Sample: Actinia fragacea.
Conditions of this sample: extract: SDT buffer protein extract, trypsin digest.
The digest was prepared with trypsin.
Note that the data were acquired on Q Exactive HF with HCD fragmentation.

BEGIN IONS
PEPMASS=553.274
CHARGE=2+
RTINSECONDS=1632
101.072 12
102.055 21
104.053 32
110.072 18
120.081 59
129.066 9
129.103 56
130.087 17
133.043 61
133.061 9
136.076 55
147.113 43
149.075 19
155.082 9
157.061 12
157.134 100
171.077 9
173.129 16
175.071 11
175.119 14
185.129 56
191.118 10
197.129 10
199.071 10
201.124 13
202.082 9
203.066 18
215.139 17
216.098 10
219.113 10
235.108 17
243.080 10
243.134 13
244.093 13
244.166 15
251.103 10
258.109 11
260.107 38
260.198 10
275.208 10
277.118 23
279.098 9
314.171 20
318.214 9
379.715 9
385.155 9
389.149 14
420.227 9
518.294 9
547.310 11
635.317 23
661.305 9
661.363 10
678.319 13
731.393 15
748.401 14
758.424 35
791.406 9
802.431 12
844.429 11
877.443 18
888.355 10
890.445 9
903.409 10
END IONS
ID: TNDDIEASLK (fairly confident)
Modifications: none
Molecular formula: C45H76N12O20
Bond coverage: 4 of 9
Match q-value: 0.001
Observed mass: 1104.533 Da
Stretches of unproven order: T1-N2, D3-I5, E6-S8
Annotated peaks: imm. E 102.055; y1-H2O 129.103; y1-NH3 130.087; y1 147.113; b2-NH3 199.071; b2 216.098; y2 260.198; y5 547.310; y8 890.445